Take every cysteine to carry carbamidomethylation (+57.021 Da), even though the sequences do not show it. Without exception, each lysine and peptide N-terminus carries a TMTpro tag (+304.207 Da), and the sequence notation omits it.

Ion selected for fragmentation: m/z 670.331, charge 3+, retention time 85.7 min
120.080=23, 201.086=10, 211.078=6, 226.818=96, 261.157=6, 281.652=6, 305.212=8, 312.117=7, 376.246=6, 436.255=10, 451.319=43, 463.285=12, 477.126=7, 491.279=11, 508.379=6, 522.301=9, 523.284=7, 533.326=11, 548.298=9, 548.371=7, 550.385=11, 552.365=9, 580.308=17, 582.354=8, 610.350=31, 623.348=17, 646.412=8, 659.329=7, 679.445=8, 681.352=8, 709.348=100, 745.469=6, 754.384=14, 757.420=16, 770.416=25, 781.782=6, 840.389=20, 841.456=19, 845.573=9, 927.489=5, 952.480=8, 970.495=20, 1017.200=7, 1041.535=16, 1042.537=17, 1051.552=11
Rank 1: MSGEMQAEAFTSFLR
Conf.: high, 99%
Modified residues: only the fixed ones; Calculated mass: 2007.9719 Da; Bonds covered: 11 of 14; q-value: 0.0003; Source protein: Adenylate cyclase, putative (cyaB, Q6MRJ8); Observed mass: 2007.971 Da; Residues the ladder does not order: S12-R15
Interpreted peaks: imm(F) 120.080; int(AE) 201.086; int(FL) 261.157; tag ion 305.212; b1 436.255; y4 522.301; b2 523.284; b3 580.308; y5 623.348; a4 681.352; b4 709.348; y6 770.416; b5 840.389; y7 841.456; y8-H2O 952.480; y8 970.495; y9 1041.535; y9 iso1 1042.537

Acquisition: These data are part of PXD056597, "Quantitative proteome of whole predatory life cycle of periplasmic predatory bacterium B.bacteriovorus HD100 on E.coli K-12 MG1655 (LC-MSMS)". Sample: Bdellovibrio bacteriovorus HD100. Sample details: strain: HD100 and K-12 MG1655; material: cell pellet; genotype: wild type; medium: Ca/HEPES buffer. Protease used: trypsin. Instrument | Orbitrap Fusion Lumos.